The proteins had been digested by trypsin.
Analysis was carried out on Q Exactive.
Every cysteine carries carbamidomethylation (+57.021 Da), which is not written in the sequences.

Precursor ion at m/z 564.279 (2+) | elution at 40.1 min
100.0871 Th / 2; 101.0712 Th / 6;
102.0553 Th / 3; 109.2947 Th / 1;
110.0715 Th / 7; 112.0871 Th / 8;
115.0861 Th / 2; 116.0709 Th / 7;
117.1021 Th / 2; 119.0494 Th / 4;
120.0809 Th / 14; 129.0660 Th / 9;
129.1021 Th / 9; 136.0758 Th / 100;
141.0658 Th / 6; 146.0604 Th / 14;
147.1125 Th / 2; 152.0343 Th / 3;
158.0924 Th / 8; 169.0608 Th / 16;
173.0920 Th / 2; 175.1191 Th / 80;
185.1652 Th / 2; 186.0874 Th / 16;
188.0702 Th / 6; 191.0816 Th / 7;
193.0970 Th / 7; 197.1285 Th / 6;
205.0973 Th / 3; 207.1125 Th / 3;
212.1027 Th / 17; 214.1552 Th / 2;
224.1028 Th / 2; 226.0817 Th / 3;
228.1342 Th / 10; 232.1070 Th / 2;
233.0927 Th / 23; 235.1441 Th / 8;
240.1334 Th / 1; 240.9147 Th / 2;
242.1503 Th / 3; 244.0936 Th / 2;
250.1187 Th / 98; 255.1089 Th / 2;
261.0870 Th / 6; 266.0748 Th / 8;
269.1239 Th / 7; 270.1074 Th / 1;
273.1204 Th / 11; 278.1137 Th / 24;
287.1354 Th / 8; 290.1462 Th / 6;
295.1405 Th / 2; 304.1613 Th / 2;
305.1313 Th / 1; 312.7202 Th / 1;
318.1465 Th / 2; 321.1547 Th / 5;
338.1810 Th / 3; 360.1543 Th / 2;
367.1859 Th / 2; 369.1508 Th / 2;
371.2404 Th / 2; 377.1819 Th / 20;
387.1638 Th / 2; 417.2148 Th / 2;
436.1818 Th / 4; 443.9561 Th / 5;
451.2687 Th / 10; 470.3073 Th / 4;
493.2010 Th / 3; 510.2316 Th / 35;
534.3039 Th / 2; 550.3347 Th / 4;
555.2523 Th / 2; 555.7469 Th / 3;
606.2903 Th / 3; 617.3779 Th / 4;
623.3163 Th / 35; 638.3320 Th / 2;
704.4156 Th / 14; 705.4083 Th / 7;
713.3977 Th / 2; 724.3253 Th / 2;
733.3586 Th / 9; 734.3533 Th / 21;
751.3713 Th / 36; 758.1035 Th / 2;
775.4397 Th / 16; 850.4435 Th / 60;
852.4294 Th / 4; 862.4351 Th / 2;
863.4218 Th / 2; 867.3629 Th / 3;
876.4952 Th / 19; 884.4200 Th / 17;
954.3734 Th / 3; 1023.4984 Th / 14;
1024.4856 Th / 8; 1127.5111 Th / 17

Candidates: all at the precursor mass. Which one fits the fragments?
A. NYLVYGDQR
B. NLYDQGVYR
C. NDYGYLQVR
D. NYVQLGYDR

Final answer: D, NYVQLGYDR.

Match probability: 0.99
Ion assignments: 175.1191 is y1+ +R, 290.1462 is y2+ +D, 510.2316 is y4+ +GY, 623.3163 is y5+ +L, 751.3713 is y6+ +Q, 850.4435 is y7+ +V, 278.1137 is b2+ +NY, 377.1819 is b3+ +V, 158.0924 is y1-NH3+, 273.1204 is y2-NH3+, 436.1818 is y3-NH3+, 493.2010 is y4-NH3+, 606.2903 is y5-NH3+, 733.3586 is y6-H2O+, 734.3533 is y6-NH3+, 367.1859 is y6-H2O++, 417.2148 is y7-NH3++, 261.0870 is b2-NH3+, 360.1543 is b3-NH3+, 250.1187 is a2+, 214.1552 is internal QL-CO, 228.1342 is internal VQ, 242.1503 is internal QL, 101.0712 is Q immonium, 112.0871 is R-NH3 immonium, 136.0758 is Y immonium